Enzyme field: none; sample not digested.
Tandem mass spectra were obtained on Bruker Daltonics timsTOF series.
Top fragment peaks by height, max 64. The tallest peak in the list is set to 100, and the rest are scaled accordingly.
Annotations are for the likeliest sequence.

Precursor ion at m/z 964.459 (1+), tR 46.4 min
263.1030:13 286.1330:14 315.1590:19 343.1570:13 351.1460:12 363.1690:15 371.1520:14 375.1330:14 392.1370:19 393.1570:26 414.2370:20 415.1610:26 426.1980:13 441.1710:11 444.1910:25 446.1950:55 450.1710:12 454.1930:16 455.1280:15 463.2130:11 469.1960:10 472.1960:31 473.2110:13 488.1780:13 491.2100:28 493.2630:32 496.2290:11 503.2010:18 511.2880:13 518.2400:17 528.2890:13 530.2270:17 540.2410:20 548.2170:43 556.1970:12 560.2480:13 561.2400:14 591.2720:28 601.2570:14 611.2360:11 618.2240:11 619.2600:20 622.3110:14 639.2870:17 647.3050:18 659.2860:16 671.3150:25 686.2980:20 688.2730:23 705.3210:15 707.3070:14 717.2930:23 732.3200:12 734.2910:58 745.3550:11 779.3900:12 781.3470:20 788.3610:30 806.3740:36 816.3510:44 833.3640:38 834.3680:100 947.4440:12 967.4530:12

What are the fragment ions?
734.2910 -> b7 | 833.3640 -> b8 | 493.2630 -> y4 | 472.1960 -> b5 | 591.2720 -> a6 | 619.2600 -> b6 | 315.1590 -> a4 | 454.1930 -> b5-H2O | 622.3110 -> y5 | 601.2570 -> b6-H2O | 343.1570 -> b4 | 947.4440 -> precursor-NH3

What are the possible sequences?
1) GEGVEFDVL 0.99

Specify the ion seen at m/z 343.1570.
Peak m/z 343.1570 -> b4: the first 4 residues (GEGV), charge 1+.